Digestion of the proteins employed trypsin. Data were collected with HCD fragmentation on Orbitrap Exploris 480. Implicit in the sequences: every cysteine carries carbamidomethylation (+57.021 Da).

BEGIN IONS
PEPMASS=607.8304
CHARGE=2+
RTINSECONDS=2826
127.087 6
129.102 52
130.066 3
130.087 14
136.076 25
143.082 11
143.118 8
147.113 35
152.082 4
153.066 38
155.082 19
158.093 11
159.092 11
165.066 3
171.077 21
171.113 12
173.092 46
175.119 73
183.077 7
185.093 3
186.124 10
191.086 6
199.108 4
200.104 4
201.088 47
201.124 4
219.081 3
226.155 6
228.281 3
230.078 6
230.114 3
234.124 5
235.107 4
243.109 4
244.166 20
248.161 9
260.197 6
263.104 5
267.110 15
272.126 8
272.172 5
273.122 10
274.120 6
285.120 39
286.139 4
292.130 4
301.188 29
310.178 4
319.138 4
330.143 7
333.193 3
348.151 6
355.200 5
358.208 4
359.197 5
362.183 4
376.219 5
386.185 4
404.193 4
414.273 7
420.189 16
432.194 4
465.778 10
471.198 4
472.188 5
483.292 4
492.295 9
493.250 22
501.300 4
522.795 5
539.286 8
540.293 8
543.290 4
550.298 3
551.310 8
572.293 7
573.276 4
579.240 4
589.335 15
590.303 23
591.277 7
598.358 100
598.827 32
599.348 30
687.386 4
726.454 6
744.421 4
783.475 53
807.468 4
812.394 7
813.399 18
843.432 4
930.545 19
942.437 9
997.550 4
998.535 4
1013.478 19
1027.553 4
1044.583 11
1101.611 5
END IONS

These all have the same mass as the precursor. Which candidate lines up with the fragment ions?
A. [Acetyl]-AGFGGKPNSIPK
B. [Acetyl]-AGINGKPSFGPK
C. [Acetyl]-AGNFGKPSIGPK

C: [Acetyl]-AGNFGKPSIGPK.

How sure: 85%
Labelled peaks: 127.087 internal-GP-CO, 129.102 y1-H2O, 130.087 y1-NH3, 143.082 a2, 143.118 internal-IG-CO, 147.113 y1, 153.066 b2-H2O, 155.082 internal-GP, 171.077 b2, 171.113 internal-IG, 185.093 internal-PS, 186.124 internal-GK, 201.124 internal-SI, 226.155 y2-H2O, 244.166 y2, 267.110 b3-H2O, 285.120 b3, 301.188 y3, 333.193 internal-FGK, 355.200 internal-PSIG, 404.193 a4, 414.273 y4, 432.194 b4, 465.778 y9^2+, 471.198 b5-H2O, 472.188 b5-NH3, 483.292 y5-H2O, 501.300 y5, 522.795 y10^2+, 551.310 y11^2+, 598.358 y6, 598.827 p-H2O^2+, 726.454 y7, 783.475 y8, 930.545 y9, 1027.553 y10-NH3, 1044.583 y10, 1101.611 y11